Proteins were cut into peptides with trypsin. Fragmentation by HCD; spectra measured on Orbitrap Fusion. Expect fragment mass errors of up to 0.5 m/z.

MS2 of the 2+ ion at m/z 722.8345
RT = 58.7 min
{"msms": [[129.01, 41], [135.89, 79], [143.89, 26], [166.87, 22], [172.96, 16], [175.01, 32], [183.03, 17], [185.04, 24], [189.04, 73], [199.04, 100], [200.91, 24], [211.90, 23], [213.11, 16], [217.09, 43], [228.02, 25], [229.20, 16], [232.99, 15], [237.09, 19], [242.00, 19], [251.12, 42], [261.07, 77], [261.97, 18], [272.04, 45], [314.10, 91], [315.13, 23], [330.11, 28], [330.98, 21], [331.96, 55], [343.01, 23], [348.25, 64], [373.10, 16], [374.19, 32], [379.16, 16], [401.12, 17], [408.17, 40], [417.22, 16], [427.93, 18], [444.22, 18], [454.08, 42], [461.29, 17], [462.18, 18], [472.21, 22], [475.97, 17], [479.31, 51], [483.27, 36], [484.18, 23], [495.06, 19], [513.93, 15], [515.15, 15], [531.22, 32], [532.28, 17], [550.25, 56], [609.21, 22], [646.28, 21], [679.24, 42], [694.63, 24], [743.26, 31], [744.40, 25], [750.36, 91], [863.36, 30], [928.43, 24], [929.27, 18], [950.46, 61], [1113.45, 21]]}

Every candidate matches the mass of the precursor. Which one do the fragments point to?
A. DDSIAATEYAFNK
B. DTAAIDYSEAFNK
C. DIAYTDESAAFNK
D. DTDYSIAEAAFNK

(D)
Match counts for b and y ions: 4 for A, 7 for B, 7 for C and 13 for D.

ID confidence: 0.99
Identified fragments: 129.01 is y1-18 | 135.89 is imm Y | 189.04 is a2 | 199.04 is b2-18 | 217.09 is b2 | 261.07 is y2 | 314.10 is b3-18 | 331.96 is b3 | 408.17 is y3 | 461.29 is y4-18 | 462.18 is y4-17 | 475.97 is y9^2 | 479.31 is y4 | 495.06 is b4 | 550.25 is y5 | 679.24 is y6 | 750.36 is y7 | 863.36 is y8 | 950.46 is y9 | 1113.45 is y10